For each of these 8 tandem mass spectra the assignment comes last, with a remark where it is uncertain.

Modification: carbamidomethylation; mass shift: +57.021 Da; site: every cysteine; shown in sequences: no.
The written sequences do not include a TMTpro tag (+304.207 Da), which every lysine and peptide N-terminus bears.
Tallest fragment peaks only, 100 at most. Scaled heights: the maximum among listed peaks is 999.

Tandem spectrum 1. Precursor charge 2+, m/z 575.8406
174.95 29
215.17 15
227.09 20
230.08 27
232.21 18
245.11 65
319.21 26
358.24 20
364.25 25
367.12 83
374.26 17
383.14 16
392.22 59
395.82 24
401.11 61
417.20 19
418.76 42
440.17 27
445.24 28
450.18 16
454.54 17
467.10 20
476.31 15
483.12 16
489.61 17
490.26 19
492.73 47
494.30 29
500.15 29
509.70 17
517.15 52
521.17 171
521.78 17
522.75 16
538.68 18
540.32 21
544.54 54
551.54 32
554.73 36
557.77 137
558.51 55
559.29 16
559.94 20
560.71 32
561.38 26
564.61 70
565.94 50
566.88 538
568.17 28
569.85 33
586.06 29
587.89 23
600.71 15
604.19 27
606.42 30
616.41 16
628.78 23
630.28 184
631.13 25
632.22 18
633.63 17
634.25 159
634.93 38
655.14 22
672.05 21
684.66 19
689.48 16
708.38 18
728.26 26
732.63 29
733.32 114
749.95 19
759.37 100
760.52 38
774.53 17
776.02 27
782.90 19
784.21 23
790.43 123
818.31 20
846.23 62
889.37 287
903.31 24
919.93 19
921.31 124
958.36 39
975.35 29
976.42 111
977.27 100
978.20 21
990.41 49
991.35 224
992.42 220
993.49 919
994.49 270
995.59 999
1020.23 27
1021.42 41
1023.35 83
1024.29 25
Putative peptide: SEIVGVSR, probability 0.99
Annotated peaks:
174.95,y(1)
517.15,y(5)
630.28,y(6)
759.37,y(7)
392.22,b(1)
521.17,b(2)
634.25,b(3)
733.32,b(4)
790.43,b(5)
889.37,b(6)
976.42,b(7)
245.11,y(2)-NH3
401.11,y(4)-NH3
500.15,y(5)-NH3
958.36,b(7)-H2O
566.88,p-H2O²⁺
631.13,y(6) iso1
760.52,y(7) iso1

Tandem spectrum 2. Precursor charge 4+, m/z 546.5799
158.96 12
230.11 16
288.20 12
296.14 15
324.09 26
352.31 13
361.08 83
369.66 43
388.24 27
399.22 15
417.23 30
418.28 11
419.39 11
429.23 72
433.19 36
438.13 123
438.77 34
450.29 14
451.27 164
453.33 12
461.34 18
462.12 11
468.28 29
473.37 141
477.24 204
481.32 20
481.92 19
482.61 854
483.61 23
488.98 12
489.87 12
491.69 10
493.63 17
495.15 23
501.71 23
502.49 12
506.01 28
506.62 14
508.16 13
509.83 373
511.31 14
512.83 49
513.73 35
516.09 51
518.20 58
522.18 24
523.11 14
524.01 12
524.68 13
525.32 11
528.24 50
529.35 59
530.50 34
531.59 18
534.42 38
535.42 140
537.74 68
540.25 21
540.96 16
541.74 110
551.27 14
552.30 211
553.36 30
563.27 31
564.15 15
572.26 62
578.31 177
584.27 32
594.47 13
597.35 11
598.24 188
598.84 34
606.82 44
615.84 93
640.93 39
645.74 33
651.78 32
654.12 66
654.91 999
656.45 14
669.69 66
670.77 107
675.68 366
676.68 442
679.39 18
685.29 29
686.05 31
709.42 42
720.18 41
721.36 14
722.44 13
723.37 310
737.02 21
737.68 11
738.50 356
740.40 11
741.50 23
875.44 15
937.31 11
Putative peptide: TKDELLHWTK, probability 0.99
Annotated peaks:
451.27,y(1)
552.30,y(2)
738.50,y(3)
438.13,y(4)²⁺
615.84,y(7)²⁺
477.24,b(3)²⁺
541.74,b(4)²⁺
598.24,b(5)²⁺
654.91,b(6)²⁺
723.37,b(7)²⁺
482.61,b(7)³⁺
578.31,b(9)³⁺
535.42,y(2)-NH3
553.36,y(2) iso1

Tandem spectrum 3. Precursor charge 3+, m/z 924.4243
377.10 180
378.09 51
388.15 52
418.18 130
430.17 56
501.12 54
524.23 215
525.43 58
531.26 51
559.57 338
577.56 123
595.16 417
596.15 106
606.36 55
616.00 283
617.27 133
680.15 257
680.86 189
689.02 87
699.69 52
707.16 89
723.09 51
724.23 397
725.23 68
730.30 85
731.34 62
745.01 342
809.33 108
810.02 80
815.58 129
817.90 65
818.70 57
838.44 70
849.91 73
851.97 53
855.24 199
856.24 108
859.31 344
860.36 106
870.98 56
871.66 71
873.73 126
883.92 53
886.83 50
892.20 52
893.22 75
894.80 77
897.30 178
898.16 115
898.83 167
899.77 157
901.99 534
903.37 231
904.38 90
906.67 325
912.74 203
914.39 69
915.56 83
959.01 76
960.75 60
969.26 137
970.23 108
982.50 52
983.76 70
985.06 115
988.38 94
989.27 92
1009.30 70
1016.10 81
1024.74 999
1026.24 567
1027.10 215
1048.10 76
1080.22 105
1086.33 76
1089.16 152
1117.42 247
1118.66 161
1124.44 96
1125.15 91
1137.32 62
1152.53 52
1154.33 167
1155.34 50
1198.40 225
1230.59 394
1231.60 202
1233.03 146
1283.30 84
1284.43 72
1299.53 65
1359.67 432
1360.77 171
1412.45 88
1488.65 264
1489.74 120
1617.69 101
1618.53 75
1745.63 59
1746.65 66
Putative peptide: IAQLEEELEEEQGNMEAM[Oxidation]SDR, probability 0.99
Annotated peaks:
377.10,y(3)
524.23,y(4)
595.16,y(5)
724.23,y(6)
855.24,y(7)
969.26,y(8)
1026.24,y(9)
1154.33,y(10)
577.56,y(10)²⁺
1283.30,y(11)
1412.45,y(12)
892.20,y(15)²⁺
418.18,b(1)
617.27,b(3)
730.30,b(4)
859.31,b(5)
988.38,b(6)
1117.42,b(7)
1230.59,b(8)
1359.67,b(9)
1488.65,b(10)
745.01,b(10)²⁺
1617.69,b(11)
809.33,b(11)²⁺
873.73,b(12)²⁺
901.99,b(13)²⁺
959.01,b(14)²⁺
1024.74,b(15)²⁺
1089.16,b(16)²⁺
1124.44,b(17)²⁺
1198.40,b(18)²⁺
1009.30,y(9)-NH3
1137.32,y(10)-NH3
707.16,y(6)-NH3 or y(12)²⁺
378.09,y(3) iso1
525.43,y(4) iso1
596.15,y(5) iso1
725.23,y(6) iso1
856.24,y(7) iso1
860.36,b(5) iso1
970.23,y(8) iso1
1027.10,y(9) iso1
1155.34,y(10) iso1
1231.60,b(8) iso1
1284.43,y(11) iso1
1360.77,b(9) iso1
1489.74,b(10) iso1
1618.53,b(11) iso1

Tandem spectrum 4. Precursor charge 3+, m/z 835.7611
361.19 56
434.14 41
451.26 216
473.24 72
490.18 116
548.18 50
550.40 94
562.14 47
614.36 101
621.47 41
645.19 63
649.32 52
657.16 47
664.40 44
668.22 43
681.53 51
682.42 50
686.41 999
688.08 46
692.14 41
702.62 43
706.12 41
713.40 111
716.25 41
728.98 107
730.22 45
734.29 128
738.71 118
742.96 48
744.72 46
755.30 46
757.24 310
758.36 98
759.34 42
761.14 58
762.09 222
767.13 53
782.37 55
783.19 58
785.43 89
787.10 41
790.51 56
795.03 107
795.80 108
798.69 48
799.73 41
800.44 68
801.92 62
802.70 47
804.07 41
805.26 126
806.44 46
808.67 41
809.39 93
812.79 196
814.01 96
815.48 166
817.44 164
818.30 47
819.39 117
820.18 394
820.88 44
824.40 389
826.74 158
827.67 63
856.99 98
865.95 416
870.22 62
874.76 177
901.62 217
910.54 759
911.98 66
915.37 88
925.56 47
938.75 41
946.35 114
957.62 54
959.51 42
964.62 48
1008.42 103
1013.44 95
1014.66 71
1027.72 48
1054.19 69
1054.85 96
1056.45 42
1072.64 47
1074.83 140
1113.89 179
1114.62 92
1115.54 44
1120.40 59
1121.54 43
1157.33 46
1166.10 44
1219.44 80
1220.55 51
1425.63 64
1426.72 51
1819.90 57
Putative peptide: EGATAVLQCELNSAAPVEWR, probability 0.99
Annotated peaks:
361.19,y(2)
490.18,y(3)
686.41,y(5)
757.24,y(6)
915.37,y(8)
434.14,b(1)
562.14,b(3)
734.29,b(5)
946.35,b(7)
738.71,b(11)²⁺
795.80,b(12)²⁺
874.76,b(14)²⁺
1819.90,b(15)
910.54,b(15)²⁺
1166.10,b(19)²⁺
668.22,y(5)-H2O
645.19,b(4)-H2O
815.48,b(6)-H2O
1056.45,b(8)-H2O
865.95,b(14)-H2O²⁺
901.62,b(15)-H2O²⁺
1008.42,b(17)²⁺ or y(18)²⁺
758.36,y(6) iso1

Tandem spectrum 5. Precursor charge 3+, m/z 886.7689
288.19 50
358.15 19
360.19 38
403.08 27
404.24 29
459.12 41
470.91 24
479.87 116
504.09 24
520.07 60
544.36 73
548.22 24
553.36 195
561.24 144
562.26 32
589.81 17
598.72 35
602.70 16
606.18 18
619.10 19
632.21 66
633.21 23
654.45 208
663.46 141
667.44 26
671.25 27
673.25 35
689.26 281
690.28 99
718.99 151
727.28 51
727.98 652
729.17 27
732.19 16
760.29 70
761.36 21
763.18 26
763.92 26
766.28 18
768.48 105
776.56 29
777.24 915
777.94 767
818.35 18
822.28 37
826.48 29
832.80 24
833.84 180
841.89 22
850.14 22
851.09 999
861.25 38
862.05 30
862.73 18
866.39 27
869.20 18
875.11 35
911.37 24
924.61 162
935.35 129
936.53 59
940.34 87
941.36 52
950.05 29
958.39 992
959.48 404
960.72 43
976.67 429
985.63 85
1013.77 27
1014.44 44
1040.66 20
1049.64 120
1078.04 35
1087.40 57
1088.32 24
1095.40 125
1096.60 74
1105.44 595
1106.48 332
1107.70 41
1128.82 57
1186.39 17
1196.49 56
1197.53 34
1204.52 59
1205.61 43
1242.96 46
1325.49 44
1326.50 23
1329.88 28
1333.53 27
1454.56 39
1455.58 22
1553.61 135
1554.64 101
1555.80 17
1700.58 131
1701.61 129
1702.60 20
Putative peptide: VDSDTLCTEEVFPTAGAGTDLR, probability 0.99
Annotated peaks:
288.19,y(2)
403.08,y(3)
504.09,y(4)
561.24,y(5)
632.21,y(6)
689.26,y(7)
760.29,y(8)
861.25,y(9)
958.39,y(10)
479.87,y(10)²⁺
1105.44,y(11)
553.36,y(11)²⁺
1204.52,y(12)
1333.53,y(13)
667.44,y(13)²⁺
404.24,b(1)
606.18,b(3)
822.28,b(5)
935.35,b(6)
1095.40,b(7)
1196.49,b(8)
1325.49,b(9)
663.46,b(9)²⁺
1454.56,b(10)
727.98,b(10)²⁺
1553.61,b(11)
777.24,b(11)²⁺
1700.58,b(12)
851.09,b(12)²⁺
985.63,b(15)²⁺
1049.64,b(17)²⁺
1078.04,b(18)²⁺
671.25,y(7)-H2O
940.34,y(10)-H2O
1087.40,y(11)-H2O
768.48,b(11)-H2O²⁺
841.89,b(12)-H2O²⁺
976.67,b(15)-H2O²⁺
562.26,y(5) iso1
633.21,y(6) iso1
690.28,y(7) iso1
761.36,y(8) iso1
936.53,b(6) iso1
959.48,y(10) iso1
1088.32,y(11)-H2O iso1
1106.48,y(11) iso1
1197.53,b(8) iso1
1205.61,y(12) iso1
1326.50,b(9) iso1
1455.58,b(10) iso1
1554.64,b(11) iso1
1701.61,b(12) iso1

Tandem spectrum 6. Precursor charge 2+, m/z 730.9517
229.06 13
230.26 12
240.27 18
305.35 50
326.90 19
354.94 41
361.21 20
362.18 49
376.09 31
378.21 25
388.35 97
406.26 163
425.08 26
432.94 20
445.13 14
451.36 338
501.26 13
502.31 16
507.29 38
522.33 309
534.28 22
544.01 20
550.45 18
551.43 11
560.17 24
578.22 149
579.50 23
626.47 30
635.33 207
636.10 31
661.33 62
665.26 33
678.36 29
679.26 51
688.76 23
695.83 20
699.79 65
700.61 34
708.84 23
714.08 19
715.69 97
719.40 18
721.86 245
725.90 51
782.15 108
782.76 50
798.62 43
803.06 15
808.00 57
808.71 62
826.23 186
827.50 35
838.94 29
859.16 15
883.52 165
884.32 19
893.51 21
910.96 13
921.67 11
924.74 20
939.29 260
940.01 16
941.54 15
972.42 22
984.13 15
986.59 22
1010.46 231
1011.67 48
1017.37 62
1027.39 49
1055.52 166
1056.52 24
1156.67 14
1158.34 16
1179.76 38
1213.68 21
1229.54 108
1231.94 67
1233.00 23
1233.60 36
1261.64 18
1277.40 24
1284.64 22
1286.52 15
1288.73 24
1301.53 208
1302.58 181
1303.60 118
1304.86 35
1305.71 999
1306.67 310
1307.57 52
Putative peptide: TTATFIAK, probability 0.99
Annotated peaks:
451.36,y(1)
522.33,y(2)
635.33,y(3)
782.15,y(4)
883.52,y(5)
1055.52,y(7)
406.26,b(1)
507.29,b(2)
578.22,b(3)
679.26,b(4)
826.23,b(5)
939.29,b(6)
1010.46,b(7)
560.17,b(3)-H2O
661.33,b(4)-H2O
378.21,a(1)
721.86,p-H2O²⁺
1056.52,y(7) iso1

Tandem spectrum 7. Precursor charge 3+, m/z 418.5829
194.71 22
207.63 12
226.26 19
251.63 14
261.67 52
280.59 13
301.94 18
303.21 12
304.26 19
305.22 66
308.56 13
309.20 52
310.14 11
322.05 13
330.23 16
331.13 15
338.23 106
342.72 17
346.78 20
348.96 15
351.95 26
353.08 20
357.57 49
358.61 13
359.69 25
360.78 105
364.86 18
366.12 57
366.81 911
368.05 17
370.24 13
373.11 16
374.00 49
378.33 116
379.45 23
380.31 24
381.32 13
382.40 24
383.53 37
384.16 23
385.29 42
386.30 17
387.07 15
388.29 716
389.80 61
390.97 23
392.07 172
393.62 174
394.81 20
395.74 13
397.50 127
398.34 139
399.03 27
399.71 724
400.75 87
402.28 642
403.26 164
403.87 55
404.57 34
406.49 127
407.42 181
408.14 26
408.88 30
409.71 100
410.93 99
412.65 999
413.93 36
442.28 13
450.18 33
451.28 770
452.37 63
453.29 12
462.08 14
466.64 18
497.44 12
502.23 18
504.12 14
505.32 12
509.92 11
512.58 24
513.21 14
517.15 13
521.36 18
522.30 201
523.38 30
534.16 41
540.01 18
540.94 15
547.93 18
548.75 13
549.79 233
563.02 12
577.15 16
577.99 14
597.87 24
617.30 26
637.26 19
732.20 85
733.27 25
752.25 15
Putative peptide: ESGGAPK, probability 0.55; else ESGGPAK, probability 0.30
Annotated peaks under the best match:
451.28,y(1)
402.28,b(6)²⁺
412.65,p-H2O³⁺
452.37,y(1) iso1

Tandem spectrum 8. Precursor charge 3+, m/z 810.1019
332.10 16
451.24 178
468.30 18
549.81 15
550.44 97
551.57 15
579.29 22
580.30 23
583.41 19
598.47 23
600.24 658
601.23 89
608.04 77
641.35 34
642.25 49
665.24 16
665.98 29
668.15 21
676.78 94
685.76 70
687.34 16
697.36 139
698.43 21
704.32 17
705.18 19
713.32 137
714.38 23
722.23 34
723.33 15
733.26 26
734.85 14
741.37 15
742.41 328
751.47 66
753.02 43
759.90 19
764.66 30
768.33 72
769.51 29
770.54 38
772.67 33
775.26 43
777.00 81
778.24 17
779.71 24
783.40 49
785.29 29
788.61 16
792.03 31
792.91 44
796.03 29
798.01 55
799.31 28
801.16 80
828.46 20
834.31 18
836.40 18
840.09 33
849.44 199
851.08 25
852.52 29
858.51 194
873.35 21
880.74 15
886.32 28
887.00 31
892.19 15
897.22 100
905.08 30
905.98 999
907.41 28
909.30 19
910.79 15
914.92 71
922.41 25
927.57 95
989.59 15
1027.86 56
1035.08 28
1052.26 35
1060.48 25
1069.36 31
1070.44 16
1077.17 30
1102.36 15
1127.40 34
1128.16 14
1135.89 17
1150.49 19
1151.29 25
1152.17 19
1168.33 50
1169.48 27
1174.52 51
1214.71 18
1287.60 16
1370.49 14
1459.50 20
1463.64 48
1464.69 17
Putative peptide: YSIENTDSSSLLTIPQVTR, probability 0.90
Annotated peaks:
600.24,y(5)
713.32,y(6)
927.57,y(8)
858.51,b(13)²⁺
914.92,b(14)²⁺
1077.17,b(17)²⁺
742.41,b(11)-H2O²⁺
849.44,b(13)-H2O²⁺
905.98,b(14)-H2O²⁺
601.23,y(5) iso1
714.38,y(6) iso1

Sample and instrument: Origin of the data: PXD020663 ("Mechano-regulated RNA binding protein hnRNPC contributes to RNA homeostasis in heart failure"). Sample origin: Homo sapiens. The digestion used trypsin. The mass spectrometer used was Orbitrap Fusion Lumos, with CID as the fragmentation method. The fragment scans are low resolution (about ±0.5 m/z).